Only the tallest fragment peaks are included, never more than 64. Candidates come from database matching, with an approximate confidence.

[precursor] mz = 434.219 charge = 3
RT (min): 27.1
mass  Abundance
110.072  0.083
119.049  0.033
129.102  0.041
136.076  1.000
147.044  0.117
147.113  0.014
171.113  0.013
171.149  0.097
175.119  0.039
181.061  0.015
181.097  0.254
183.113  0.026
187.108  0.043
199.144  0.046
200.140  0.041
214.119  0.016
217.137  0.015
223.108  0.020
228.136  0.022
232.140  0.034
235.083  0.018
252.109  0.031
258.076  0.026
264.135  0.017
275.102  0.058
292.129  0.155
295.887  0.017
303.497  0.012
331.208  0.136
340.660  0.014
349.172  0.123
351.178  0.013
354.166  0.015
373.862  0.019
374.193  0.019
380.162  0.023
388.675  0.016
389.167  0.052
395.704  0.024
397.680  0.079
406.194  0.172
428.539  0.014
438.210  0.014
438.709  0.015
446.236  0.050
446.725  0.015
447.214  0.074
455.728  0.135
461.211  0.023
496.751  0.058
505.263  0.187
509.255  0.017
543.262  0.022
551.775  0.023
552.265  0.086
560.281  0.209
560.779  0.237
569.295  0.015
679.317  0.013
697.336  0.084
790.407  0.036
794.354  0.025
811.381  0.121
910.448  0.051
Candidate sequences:
- YQVVNHNDVGR [0.99]
Theoretical neutral mass: 1299.6320 Da
Share of listed intensity explained: 76%
Observed mass: 1299.635 Da
Residues whose order the peaks leave open: none
Fragment assignments: {"175.119": "y1", "232.140": "y2", "331.208": "y3", "446.236": "y4", "560.281": "y5", "697.336": "y6", "349.172": "y6^2+", "811.381": "y7", "406.194": "y7^2+", "910.448": "y8", "455.728": "y8^2+", "505.263": "y9^2+", "569.295": "y10^2+", "292.129": "b2", "340.660": "y6-17^2+", "794.354": "y7-17", "397.680": "y7-17^2+", "446.725": "y8-18^2+", "447.214": "y8-17^2+", "496.751": "y9-17^2+", "560.779": "y10-17^2+", "275.102": "b2-17", "264.135": "a2", "428.539": "precursor-17^3+", "171.149": "internal-VV-28", "199.144": "internal-VV", "200.140": "internal-QV-28", "214.119": "internal-VN", "228.136": "internal-QV", "252.109": "internal-NH", "351.178": "internal-VNH", "110.072": "H immonium", "136.076": "Y immonium"}

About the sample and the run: The specimen is from Cohnella sp. Experimental condition: strain: 56 VKM B-36720; genome: JAZDQE000000000; material: culture supernatant (secretome); extract: in-gel tryptic digest. The digesting enzyme was trypsin. The instrument was Q Exactive HF, and the fragmentation method was HCD.